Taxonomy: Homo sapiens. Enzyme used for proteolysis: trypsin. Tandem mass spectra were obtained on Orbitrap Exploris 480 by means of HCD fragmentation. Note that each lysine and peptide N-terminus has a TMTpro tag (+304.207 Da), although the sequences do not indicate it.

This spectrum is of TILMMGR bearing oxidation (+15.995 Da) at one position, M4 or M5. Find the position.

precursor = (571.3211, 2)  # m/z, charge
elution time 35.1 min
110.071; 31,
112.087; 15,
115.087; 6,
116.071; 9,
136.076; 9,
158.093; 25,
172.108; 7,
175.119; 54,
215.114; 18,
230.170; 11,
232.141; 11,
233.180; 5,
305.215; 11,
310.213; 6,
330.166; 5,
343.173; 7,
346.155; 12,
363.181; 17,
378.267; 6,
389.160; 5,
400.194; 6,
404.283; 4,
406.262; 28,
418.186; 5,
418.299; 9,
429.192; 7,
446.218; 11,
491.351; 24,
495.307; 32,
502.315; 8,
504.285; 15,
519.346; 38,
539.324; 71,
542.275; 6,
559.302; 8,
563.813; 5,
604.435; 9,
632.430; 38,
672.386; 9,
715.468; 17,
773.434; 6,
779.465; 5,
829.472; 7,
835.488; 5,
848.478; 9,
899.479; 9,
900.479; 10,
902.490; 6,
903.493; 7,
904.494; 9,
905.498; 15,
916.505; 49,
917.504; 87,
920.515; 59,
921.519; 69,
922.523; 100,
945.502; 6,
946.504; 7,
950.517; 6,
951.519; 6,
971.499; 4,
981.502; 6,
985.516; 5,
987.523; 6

A modification at M4 accounts for y3 at 363.181 and b4 at 779.465, whereas one at M5 does not. Site = M4; peptide = TILM[Oxidation]MGR.

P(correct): 99%
Identified fragments: imm R-NH3 = 112.09, y1-NH3 = 158.09, y1 = 175.12, y2-NH3 = 215.11, y2 = 232.14, intact tag = 305.22, y3-NH3 = 346.16, y3 = 363.18, a1 = 378.27, b1 = 406.26, y4-CH4SO = 446.22, a2 = 491.35, b2 = 519.35, precursor-CH4SO++ = 539.32, y5-CH4SO = 559.30, a3 = 604.44, b3 = 632.43, y6-CH4SO = 672.39, b4-CH4SO = 715.47, b4 = 779.47